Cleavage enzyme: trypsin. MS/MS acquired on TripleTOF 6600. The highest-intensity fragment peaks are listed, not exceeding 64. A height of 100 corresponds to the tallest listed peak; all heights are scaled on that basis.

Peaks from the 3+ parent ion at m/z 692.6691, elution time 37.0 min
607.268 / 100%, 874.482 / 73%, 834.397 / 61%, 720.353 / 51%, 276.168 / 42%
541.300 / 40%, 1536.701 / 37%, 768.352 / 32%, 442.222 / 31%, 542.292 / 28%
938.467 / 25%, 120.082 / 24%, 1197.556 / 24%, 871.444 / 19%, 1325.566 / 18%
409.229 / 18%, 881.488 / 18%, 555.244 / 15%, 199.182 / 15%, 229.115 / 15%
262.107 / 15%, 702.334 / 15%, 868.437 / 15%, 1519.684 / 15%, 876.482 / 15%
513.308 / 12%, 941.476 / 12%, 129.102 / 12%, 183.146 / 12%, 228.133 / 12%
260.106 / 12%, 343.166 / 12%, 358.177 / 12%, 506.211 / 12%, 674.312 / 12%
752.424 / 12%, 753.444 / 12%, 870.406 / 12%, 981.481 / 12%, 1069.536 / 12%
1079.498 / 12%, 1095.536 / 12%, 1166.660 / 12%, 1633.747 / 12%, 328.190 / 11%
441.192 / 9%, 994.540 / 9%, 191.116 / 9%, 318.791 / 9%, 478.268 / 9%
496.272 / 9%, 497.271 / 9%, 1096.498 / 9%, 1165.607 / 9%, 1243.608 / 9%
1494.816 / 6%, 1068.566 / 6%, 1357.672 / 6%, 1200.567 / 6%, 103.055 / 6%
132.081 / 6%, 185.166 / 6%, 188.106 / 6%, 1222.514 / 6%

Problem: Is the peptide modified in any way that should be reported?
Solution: None to report.

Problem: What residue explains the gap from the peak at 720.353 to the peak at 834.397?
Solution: Gap: 114.044 | Match: asparagine (N) | Residue mass: 114.043

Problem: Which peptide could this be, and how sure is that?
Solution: VDLNVPLDDNFNITDDTR (very high)

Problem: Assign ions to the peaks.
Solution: immonium F at 120.08; int(LN) at 228.13; y2+ at 276.17; b3+ at 328.19; b4+ at 442.22; b5+ at 541.30; int(PLDDN) at 555.24; y5+ at 607.27; y6-H2O+ at 702.33; y6+ at 720.35; y13++ at 768.35; y7+ at 834.40; b9+ at 981.48; b10+ at 1095.54; y11+ at 1325.57

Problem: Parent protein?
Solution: Phosphoglycerate kinase (CEY00_Acc21567, A0A2R6PR64), residues 24 to 41.

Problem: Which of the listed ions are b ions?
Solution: b3, b4, b5, b9 and b10.

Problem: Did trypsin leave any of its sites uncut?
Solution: Missed sites: 0.

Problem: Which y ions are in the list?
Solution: y2, y5, y6, y7, y11 and y13.